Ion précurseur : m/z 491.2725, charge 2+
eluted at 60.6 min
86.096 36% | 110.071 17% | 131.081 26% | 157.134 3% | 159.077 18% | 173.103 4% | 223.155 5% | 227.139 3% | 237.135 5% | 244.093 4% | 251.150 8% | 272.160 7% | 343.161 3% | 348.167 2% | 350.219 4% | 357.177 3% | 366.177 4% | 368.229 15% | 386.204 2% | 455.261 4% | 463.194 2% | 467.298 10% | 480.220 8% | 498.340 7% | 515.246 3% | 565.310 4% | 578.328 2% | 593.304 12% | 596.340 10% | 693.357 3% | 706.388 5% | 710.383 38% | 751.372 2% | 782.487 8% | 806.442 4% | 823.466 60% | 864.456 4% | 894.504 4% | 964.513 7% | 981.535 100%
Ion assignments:
  86.10 immonium L/I
  110.07 immonium H
  131.08 a2
  159.08 b2
  223.16 int. HL-CO
  237.14 int. VH
  244.09 int. NE
  251.15 int. HL
  272.16 b3
  343.16 int. NEV
  348.17 int. EVH-H2O
  350.22 y3-H2O
  357.18 int. LNE
  366.18 int. EVH
  368.23 y3
  386.20 b4
  467.30 y4
  480.22 int. NEVH
  515.25 b5
  578.33 y5-H2O
  596.34 y5
  693.36 y6-NH3
  710.38 y6
  751.37 b7
  806.44 y7-NH3
  823.47 y7
  864.46 b8
  894.50 y8
  981.54 precursor
Assignment: SALNEVHLV 99%
Mods: none; Mass error: +1.4 ppm; Explained intensity: 87%; Backbone bonds with an ion: 8 of 8; Protein match: E3 ubiquitin-protein ligase UBR4 (UBR4, Q5T4S7); Species: Homo sapiens; Order not shown by the fragments: none

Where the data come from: The sample is from Homo sapiens. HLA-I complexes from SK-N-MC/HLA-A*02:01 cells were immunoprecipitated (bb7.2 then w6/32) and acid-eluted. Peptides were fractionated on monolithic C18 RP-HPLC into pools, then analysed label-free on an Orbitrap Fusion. Experimental condition: run type: fraction series; strain: SK-N-MC expressing HLA-A*02:01; material: cells; health: Ewing sarcoma; treatment: untreated; extract: HLA class I peptides (bb7.2 immunoprecipitation); fraction: 2. The peptides were not produced by a protease digestion step. The mass spectrometer was Orbitrap Fusion.